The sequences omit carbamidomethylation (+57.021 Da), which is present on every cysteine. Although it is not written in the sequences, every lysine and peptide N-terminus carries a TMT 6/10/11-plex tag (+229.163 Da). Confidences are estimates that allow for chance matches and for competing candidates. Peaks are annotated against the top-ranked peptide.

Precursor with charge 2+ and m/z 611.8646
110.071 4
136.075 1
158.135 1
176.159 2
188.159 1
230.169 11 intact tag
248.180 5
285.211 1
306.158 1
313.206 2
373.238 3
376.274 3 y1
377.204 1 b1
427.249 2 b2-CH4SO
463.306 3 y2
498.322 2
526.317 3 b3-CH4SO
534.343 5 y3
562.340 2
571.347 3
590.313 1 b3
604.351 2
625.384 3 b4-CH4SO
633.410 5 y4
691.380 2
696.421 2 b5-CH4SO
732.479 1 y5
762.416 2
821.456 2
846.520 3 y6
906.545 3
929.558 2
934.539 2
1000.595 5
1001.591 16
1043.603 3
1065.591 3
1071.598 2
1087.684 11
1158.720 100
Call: M(+15.99)NVVASK
Reliability: highly likely, 90%
Other candidates: -
Modifications: oxidation on M1; Elemental formula: C47[13C]8H97N11[15N]2O15S; Share of listed intensity explained: 20%; Bonds covered: 6 of 6; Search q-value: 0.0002; Neutral mass: 1221.715 Da

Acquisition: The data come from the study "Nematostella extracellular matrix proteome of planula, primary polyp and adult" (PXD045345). Sample origin: Nematostella vectensis. Conditions of this sample: material: decellularized mesoglea (extracellular matrix). Proteolytic enzyme: trypsin. MS used: Q Exactive.